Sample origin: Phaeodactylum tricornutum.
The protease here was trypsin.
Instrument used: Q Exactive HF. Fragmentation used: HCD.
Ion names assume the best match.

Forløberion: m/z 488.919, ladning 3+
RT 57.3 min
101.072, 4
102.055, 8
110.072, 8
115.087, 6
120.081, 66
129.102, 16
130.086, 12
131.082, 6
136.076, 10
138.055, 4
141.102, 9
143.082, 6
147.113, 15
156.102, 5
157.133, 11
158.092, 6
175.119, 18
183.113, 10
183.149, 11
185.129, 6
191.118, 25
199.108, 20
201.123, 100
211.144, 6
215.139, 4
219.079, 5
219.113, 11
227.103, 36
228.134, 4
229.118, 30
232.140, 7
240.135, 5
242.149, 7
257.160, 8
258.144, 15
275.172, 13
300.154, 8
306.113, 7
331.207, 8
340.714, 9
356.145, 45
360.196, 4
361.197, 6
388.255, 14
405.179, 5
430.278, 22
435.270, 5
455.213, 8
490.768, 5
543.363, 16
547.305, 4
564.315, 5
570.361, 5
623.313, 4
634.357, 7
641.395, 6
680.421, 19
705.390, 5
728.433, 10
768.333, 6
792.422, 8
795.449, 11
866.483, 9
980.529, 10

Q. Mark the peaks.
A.
  147.11 y(1) +K
  275.17 y(2) +Q
  388.26 y(3) +L
  634.36 y(5) +M[Oxidation]V
  705.39 y(6) +A
  792.42 y(7) +S
  219.11 b(2) +FA
  129.10 y(1)-H2O
  130.09 y(1)-NH3
  257.16 y(2)-H2O
  258.14 y(2)-NH3
  570.36 y(5)-CH4SO
  641.40 y(6)-CH4SO
  728.43 y(7)-CH4SO
  191.12 a(2)
  306.11 internal SAM[Oxidation]
  356.15 internal PEE
  360.20 internal M[Oxidation]VL
  405.18 internal VSAM[Oxidation]
  455.21 internal PEEV
  101.07 immonium Q
  102.06 immonium E
  120.08 immonium F

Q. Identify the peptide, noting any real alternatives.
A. FAPEEVSAM[Oxidation]VLQK
ID confidence: 0.99
Next best: n/a

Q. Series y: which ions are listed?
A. y1, y2, y3, y5, y6 and y7.